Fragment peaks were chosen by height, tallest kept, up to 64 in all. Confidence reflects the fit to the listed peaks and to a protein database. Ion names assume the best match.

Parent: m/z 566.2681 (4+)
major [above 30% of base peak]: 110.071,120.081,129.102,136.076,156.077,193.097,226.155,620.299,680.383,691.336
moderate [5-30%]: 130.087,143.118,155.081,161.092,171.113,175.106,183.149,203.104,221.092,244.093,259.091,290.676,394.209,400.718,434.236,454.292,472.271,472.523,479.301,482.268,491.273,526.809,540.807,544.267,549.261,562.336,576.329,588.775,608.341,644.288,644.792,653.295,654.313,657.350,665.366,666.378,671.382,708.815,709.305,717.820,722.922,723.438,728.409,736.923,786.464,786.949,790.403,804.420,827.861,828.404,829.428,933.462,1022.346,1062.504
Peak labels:
* 156.08 = y1
* 544.27 = y4
* 657.35 = y5
* 804.42 = y6
* 933.46 = y7
* 1062.50 = y8
* 588.78 = y9++
* 653.30 = y10++
* 717.82 = y11++
* 827.86 = y13++
* 226.16 = b2
* 479.30 = b5
* 608.34 = b6
* 665.37 = b7
* 644.29 = y10-H2O++
* 708.82 = y11-H2O++
* 709.31 = y11-NH3++
* 155.08 = internal-GP
* 193.10 = internal-GY-CO
* 221.09 = internal-GY
* 244.09 = internal-EN
* 259.09 = internal-EE
* 110.07 = Imm-H
* 120.08 = Imm-F
* 136.08 = Imm-Y
* 644.79 = y10-H2O++ 13C
First choice: PKGPVEGYEENEEFLRTMH
ID confidence: very high
Competing matches: none close
Calculated monoisotopic mass: 2261.0423 Da
Error: +0.4 ppm
Intensity explained: 47%
Cleavages seen: 13 of 18
From protein: Multifunctional methyltransferase subunit TRM112-like protein (TRMT112, Q9UI30)
Protein's organism: Homo sapiens
Precursor neutral mass: 2261.043 Da
Likely interfering peptide: TTTLAFKFRHGVIVAADSRAT, 4+, precursor 566.31. Ions: b2 203.10, y4 434.24, y5 549.26, y6 620.30, y7 691.34, y8 790.40

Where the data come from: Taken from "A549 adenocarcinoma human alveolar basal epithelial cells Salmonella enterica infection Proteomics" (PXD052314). The study's record names Escherichia coli and Homo sapiens. Sample conditions: strain: A549; material: cells. Enzyme: none (no digestion step). Instrument: Orbitrap Exploris 480; fragmentation: HCD.